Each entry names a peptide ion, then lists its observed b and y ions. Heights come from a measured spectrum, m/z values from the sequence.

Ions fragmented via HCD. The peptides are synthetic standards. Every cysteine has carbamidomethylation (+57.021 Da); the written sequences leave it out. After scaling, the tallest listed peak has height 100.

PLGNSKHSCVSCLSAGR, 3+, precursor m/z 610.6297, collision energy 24
175.119[8.0] <y_1>,
211.144[16.0] <b_2>,
268.166[7.0] <b_3>,
303.178[5.0] <y_3>,
367.701[8.0] <b_7++>,
390.210[10.0] <y_4>,
411.217[11.0] <b_8++>,
491.232[12.0] <b_9++>,
503.294[9.0] <y_5>,
540.766[23.0] <b_10++>,
548.747[5.0] <y_10++>,
584.282[18.0] <b_11++>,
617.277[17.0] <y_11++>,
663.324[10.0] <y_6>,
664.298[14.0] <b_12++>,
720.840[12.0] <b_13++>,
750.356[28.0] <y_7>,
781.862[7.0] <y_14++>,
810.372[100.0] <y_15++>,
849.425[12.0] <y_8>,
866.914[35.0] <y_16++>,
1096.487[5.0] <y_10>

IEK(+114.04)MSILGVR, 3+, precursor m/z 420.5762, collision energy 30
175.119[17.0] <y_1>,
222.650[6.0] <y_4++>,
243.134[10.0] <b_2>,
274.187[5.0] <y_2>,
331.209[91.0] <y_3>,
444.293[100.0] <y_4>,
485.272[5.0] <b_3>,
557.377[13.0] <y_5>,
616.312[4.0] <b_4>,
644.409[20.0] <y_6>,
703.344[10.0] <b_5>,
775.449[8.0] <y_7>,
816.428[7.0] <b_6>

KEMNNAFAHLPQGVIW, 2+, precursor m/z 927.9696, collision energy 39
205.097[84.1] <y_1>,
258.145[21.7] <b_2>,
318.181[44.9] <y_2>,
389.185[15.9] <b_3>,
503.228[8.7] <b_4>,
522.240[100.0] <b_9++>,
578.782[29.0] <b_10++>,
617.271[8.7] <b_5>,
627.308[13.0] <b_11++>,
688.308[20.3] <b_6>,
691.338[7.2] <b_12++>,
699.382[23.2] <y_6>,
719.848[11.6] <b_13++>,
835.377[18.8] <b_7>,
906.414[89.9] <b_8>,
1043.473[63.8] <b_9>,
1156.557[63.8] <b_10>

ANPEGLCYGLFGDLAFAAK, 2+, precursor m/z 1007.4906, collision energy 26
147.113[3.0] <y_1>,
186.087[5.0] <b_2>,
218.150[5.0] <y_2>,
283.140[2.0] <b_3>,
289.187[8.0] <y_3>,
412.183[3.0] <b_4>,
436.255[7.0] <y_4>,
469.204[4.0] <b_5>,
507.293[5.0] <y_5>,
582.288[12.0] <b_6>,
620.377[5.0] <y_6>,
735.404[2.0] <y_7>,
742.319[5.0] <b_7>,
792.425[15.0] <y_8>,
905.382[6.0] <b_8>,
914.951[100.0] <y_17++>,
939.493[17.0] <y_9>,
962.404[2.0] <b_9>,
971.972[2.0] <y_18++>,
1052.578[5.0] <y_10>,
1075.488[3.0] <b_10>,
1109.599[24.0] <y_11>,
1222.556[2.0] <b_11>,
1272.662[15.0] <y_12>,
1432.693[19.0] <y_13>,
1545.777[3.0] <y_14>,
1602.798[9.0] <y_15>

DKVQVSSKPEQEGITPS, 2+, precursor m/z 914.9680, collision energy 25
203.103[56.0] <y_2>,
244.129[9.0] <b_2>,
304.150[38.0] <y_3>,
343.198[11.0] <b_3>,
471.256[8.0] <b_4>,
474.256[1.0] <y_5>,
570.325[22.0] <b_5>,
603.298[2.0] <y_6>,
613.822[1.0] <b_11++>,
657.357[6.0] <b_6>,
678.344[3.0] <b_12++>,
706.854[8.0] <b_13++>,
731.357[2.0] <y_7>,
744.389[5.0] <b_7>,
763.396[27.0] <b_14++>,
813.920[100.0] <b_15++>,
857.455[3.0] <y_16++>,
862.447[6.0] <b_16++>,
872.484[18.0] <b_8>,
957.452[10.0] <y_9>,
1085.547[2.0] <y_10>,
1098.579[2.0] <b_10>,
1172.579[2.0] <y_11>,
1226.638[2.0] <b_11>,
1259.611[7.0] <y_12>,
1355.680[2.0] <b_12>,
1358.680[2.0] <y_13>

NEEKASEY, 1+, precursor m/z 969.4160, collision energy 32
244.093[87.0] <b_2>,
373.135[77.0] <b_3>,
501.230[15.0] <b_4>,
572.267[100.0] <b_5>,
597.288[53.0] <y_5>,
659.299[33.0] <b_6>,
726.330[18.0] <y_6>,
788.342[27.0] <b_7>

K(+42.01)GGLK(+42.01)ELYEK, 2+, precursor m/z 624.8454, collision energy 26
147.113[28.0] <y_1>,
228.134[14.0] <b_2>,
276.155[15.0] <y_2>,
285.156[6.0] <b_3>,
398.240[9.0] <b_4>,
439.219[21.0] <y_3>,
539.793[7.0] <y_9++>,
552.303[14.0] <y_4>,
568.345[6.0] <b_5>,
681.345[16.0] <y_5>,
697.388[10.0] <b_6>,
810.472[12.0] <b_7>,
851.451[24.0] <y_6>,
964.535[8.0] <y_7>,
973.535[11.0] <b_8>,
1021.556[23.0] <y_8>,
1078.578[100.0] <y_9>,
1102.578[14.0] <b_9>

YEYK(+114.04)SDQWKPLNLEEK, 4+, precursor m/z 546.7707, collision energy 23
147.113[2.0] <y_1>,
259.645[2.0] <y_4++>,
276.155[4.0] <y_2>,
293.113[28.0] <b_2>,
349.661[8.0] <b_4++>,
393.177[4.0] <b_5++>,
405.198[5.0] <y_3>,
421.735[3.0] <y_7++>,
428.903[3.0] <y_10+++>,
450.690[11.0] <b_6++>,
456.177[3.0] <b_3>,
467.245[2.0] <y_11+++>,
485.782[6.0] <y_8++>,
496.256[3.0] <y_12+++>,
514.720[5.0] <b_7++>,
556.267[3.0] <b_12+++>,
576.969[8.0] <y_13+++>,
578.822[23.0] <y_9++>,
593.962[1.0] <b_13+++>,
607.759[1.0] <b_8++>,
631.323[100.0] <y_14+++>,
632.325[12.0] <y_5>,
642.851[18.0] <y_10++>,
671.807[1.0] <b_9++>,
674.337[9.0] <y_15+++>,
698.314[3.0] <b_4>,
700.364[10.0] <y_11++>,
743.880[17.0] <y_12++>,
776.875[2.0] <b_11++>,
785.346[2.0] <b_5>,
833.897[7.0] <b_12++>,
842.462[12.0] <y_7>,
890.439[2.0] <b_13++>,
900.373[2.0] <b_6>,
1028.432[1.0] <b_7>

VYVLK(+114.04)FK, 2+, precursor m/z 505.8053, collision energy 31
147.113[3.0] <y_1>,
263.139[57.0] <b_2>,
294.181[14.0] <y_2>,
325.205[1.0] <y_4++>,
362.207[8.0] <b_3>,
536.319[37.0] <y_3>,
649.403[63.0] <y_4>,
748.472[100.0] <y_5>,
911.535[32.0] <y_6>